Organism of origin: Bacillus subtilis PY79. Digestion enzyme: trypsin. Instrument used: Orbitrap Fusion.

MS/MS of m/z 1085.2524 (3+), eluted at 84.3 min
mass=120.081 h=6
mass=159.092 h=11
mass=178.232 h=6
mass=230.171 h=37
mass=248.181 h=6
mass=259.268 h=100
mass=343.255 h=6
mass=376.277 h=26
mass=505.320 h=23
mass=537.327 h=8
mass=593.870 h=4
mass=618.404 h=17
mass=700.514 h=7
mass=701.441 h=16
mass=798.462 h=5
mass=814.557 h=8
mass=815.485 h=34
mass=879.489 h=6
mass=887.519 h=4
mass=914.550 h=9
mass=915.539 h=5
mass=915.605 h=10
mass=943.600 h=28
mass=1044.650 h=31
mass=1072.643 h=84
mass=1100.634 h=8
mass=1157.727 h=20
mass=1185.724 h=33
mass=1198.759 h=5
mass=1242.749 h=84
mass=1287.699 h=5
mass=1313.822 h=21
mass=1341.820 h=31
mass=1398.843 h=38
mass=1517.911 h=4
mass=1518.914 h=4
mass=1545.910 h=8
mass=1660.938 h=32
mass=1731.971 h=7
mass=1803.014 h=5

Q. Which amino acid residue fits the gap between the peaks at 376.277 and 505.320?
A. Here the gap is 129.043, a match for glutamate (E) with its residue mass of 129.043.

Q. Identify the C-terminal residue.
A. K (lysine).

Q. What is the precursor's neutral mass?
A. Take the m/z, subtract 1.00728, multiply what remains by 3, and you get 3252.735 Da.

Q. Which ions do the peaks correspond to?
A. 376.277 (y1 +K[TMT6plex]), 505.320 (y2 +E), 618.404 (y3 +I), 879.489 (y5 +NM[Oxidation]), 343.255 (b1 +[TMT6plex]-L), 700.514 (b2 +K[TMT6plex]), 814.557 (b3 +N), 943.600 (b4 +E), 1072.643 (b5 +E), 1185.724 (b6 +I), 1242.749 (b7 +G), 1341.820 (b8 +V), 1398.843 (b9 +G), 1545.910 (b10 +F), 1660.938 (b11 +N[Deamidated]), 1731.971 (b12 +A), 1803.014 (b13 +A), 701.441 (y4-CH4SO), 815.485 (y5-CH4SO), 914.550 (y6-CH4SO), 1100.634 (y7-CH4SO), 915.605 (a4), 1044.650 (a5), 1157.727 (a6), 1313.822 (a8), 1517.911 (a10), 120.081 (immonium F), 159.092 (immonium W), 230.171 (intact tag), 1518.914 (a10 isotope)

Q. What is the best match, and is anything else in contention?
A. [TMT6plex]-LK[TMT6plex]NEEIGVGFN[Deamidated]AATGEWVNM[Oxidation]IEK[TMT6plex] (almost certain, 98%)

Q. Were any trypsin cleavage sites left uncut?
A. 1, C-terminal to K2.

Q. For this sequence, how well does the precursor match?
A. Theory gives m/z 1085.2509; the error is then +1.4 ppm.

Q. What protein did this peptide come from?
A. Chaperonin GroEL (groEL, P28598), residues 466 to 488.

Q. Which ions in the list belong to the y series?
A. y1, y2, y3 and y5.